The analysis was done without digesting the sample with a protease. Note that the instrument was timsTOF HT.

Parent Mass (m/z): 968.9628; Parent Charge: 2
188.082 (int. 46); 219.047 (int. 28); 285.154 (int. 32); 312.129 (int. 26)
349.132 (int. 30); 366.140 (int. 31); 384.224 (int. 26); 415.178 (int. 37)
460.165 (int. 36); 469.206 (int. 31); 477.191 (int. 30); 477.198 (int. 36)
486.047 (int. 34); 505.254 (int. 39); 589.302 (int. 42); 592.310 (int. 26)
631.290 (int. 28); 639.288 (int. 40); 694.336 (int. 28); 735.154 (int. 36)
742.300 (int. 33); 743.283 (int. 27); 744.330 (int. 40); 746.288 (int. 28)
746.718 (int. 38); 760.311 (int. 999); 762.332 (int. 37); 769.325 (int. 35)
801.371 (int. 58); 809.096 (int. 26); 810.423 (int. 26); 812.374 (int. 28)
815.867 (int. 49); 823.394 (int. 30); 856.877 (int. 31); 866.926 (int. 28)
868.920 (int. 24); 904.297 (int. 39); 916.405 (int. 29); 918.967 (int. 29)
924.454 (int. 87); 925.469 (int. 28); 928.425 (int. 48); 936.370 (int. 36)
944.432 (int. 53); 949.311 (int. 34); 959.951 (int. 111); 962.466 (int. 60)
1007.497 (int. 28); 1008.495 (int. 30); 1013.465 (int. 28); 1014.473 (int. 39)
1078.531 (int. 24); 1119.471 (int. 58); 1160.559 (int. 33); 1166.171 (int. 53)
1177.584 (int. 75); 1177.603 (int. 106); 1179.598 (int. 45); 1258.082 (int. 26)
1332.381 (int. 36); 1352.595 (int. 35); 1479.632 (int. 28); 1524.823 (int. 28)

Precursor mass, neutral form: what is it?
By the relation M = (m/z − 1.00728) × 2, M is 1935.911 Da.

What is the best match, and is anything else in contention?
GLNVTTSHNPGVPGEQGSGE
How sure: 0.90
Other contenders: none

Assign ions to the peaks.
y4 at 349.13; y5 at 477.19; y8 at 760.31; y10 at 916.41; y11 at 1013.47; b3 at 285.15; b4 at 384.22; b8 at 810.42; b9 at 924.45; b11 at 1078.53; b12 at 1177.60; b12 2+ at 589.30; b17 2+ at 823.39; b18 2+ at 866.93; y5-NH3 at 460.17; y8-H2O at 742.30; y8-NH3 at 743.28; b12-NH3 at 1160.56; p-H2O 2+ at 959.95; int(PGEQG) at 469.21